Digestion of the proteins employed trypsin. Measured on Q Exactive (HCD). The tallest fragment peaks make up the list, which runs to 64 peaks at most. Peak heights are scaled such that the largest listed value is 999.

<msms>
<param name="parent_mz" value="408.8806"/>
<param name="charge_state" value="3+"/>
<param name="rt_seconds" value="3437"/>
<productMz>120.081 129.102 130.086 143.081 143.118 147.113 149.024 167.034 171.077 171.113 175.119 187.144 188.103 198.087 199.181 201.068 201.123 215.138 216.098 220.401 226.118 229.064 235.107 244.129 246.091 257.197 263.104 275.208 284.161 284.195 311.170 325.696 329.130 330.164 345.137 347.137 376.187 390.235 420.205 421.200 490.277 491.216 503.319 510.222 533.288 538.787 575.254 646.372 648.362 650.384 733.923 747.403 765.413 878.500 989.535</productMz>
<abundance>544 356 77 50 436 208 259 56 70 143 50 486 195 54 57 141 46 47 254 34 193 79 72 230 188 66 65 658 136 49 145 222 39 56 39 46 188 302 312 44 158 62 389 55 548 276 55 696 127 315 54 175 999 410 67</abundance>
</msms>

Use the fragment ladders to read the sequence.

Neutral mass 1223.620 Da (precursor m/z 408.8806, 3+).

y ladder (C-terminus first), start = water + proton (19.018):
y1 147.113: +128.095 = K
y2 275.208: +128.095 = K
y3 390.235: +115.027 = D
y4 503.319: +113.084 = L/I
y5 650.384: +147.065 = F
y6 765.413: +115.029 = D
y7 878.500: +113.087 = L/I
The gap from the last y ion to the whole peptide (MH+) is 346.13, which corresponds to tentatively C(+57.02) + W, order unknown

b fragments, read from the N-terminus, starting with one proton (1.007):
b2 246.091: +245.084 = tentatively M + N, order unknown
b3 347.137: +101.046 = T
b5 575.254: +228.117 = tentatively D + L/I, or E + V, order unknown

Result: <245.084>TLDFLDKK, incomplete where a mass is shown. L stands for leucine or isoleucine, which have the same mass.

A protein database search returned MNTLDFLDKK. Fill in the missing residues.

Gap 245.084 -> MN (245.083)
The whole peptide comes to 1223.622 Da, against 1223.620 measured.

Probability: 0.99
Identified fragments: 765.413 = y6 | 275.208 = y2 | 120.081 = F immonium | 187.144 = int(TL-CO) | 878.500 = y7 | 503.319 = y4 | 129.102 = y1-H2O | 650.384 = y5 | 390.235 = y3 | 538.787 = y9-NH3(2+) | 216.098 = int(NT) | 244.129 = int(DK) | 325.696 = y5(2+) | 147.113 = y1 | 188.103 = int(NT-CO) | 246.091 = b2 | 376.187 = int(LDF) | 747.403 = y6-H2O | 490.277 = y8(2+) | 229.064 = b2-NH3 | 130.086 = y1-NH3 | 235.107 = int(DF-CO) | 257.197 = y2-H2O | 263.104 = int(DF) | 491.216 = int(DFLD) | 330.164 = int(TLD) | 575.254 = b5 | 198.087 = int(NT-H2O) | 215.138 = int(TL) | 347.137 = b3 | 329.130 = b3-H2O